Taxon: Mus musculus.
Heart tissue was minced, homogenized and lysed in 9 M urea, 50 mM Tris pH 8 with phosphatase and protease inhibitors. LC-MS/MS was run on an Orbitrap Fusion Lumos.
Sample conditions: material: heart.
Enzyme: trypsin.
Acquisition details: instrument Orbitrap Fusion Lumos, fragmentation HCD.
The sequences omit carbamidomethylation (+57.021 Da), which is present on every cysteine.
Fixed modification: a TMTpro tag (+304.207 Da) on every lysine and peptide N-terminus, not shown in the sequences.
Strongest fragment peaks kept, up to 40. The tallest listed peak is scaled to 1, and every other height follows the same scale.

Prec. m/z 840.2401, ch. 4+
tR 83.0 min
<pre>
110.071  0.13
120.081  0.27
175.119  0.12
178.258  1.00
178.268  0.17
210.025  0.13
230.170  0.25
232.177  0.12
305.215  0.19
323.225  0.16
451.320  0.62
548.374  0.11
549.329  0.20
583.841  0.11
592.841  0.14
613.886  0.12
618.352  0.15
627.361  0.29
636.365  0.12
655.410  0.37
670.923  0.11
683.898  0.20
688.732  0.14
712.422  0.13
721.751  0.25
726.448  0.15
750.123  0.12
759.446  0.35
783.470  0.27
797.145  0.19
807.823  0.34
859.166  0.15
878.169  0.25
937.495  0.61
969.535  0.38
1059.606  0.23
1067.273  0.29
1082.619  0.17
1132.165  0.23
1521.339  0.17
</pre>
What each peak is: y_1 +K = 451.320, y_3 +GF = 655.410, y_4 +A = 726.448, y_5 +G = 783.470, y_7 +GE = 969.535, y_8 +I = 1082.619, y_17^3 = 807.823, b_6 = 937.495, b_13^3 = 688.732, b_14^3 +V = 721.751, b_15^3 +L = 759.446, b_16^3 +I = 797.145, b_18^3 +GE = 859.166, b_19^3 +G = 878.169, imm F = 120.081, intact tag = 305.215
Proposed peptides: {"GIAFEDVRVPKENVLIGEGAGFK": "probable, 90%"}
Modified residues: only the fixed ones
Precursor mass error: +1.0 ppm
Backbone bonds with an ion: 9 of 22
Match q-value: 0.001
From protein: Medium-chain specific acyl-CoA dehydrogenase, mitochondrial (Acadm, P45952)
Position in protein: 249-271
Protein's organism: Mus musculus
Measured neutral mass: 3356.931 Da